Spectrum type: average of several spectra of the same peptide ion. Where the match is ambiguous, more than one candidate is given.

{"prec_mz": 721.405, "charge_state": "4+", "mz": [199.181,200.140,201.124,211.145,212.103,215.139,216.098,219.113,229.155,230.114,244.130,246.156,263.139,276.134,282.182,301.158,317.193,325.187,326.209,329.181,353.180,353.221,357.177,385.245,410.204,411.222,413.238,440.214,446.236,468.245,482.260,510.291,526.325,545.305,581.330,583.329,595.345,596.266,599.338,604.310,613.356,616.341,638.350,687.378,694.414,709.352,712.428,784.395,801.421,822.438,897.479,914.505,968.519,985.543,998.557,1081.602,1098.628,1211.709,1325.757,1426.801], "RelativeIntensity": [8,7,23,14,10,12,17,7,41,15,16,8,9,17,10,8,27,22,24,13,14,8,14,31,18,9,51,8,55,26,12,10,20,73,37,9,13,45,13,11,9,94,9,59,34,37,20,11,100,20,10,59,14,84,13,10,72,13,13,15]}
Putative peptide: IADIISVIDGIAFQTNILALNAAVEAAR
Probability: 0.99
Not ruled out: -
Modifications: none | Formula: C129H216N34O40 | Explained intensity: 68% | Cleavages seen: 17 of 27
Fragment matches: y_8 at 801.42; y_6 at 616.34; y_10 at 985.54; y_5 at 545.31; y_11 at 1098.63; y_9 at 914.51; y_7 at 687.38; y_4 at 446.24; b_4 at 413.24; b_7-H2O at 694.41; a_4 at 385.25; y_3 at 317.19; internal IS at 201.12; b_5 at 526.33; b_7 at 712.43; internal TN at 216.10; internal FQ at 276.13; y_14 at 1426.80; internal QT at 230.11; internal DGIA at 357.18; y_10-NH3 at 968.52; b_6-H2O at 595.35; internal TNI at 329.18; y_12 at 1211.71; y_13 at 1325.76; y_8-NH3 at 784.40; y_9-NH3 at 897.48; internal QT-H2O at 212.10; y_11-NH3 at 1081.60; b_6 at 613.36; y_2 at 246.16; internal AF at 219.11

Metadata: The sample was sourced from Escherichia coli. The data were collected using HCD fragmentation.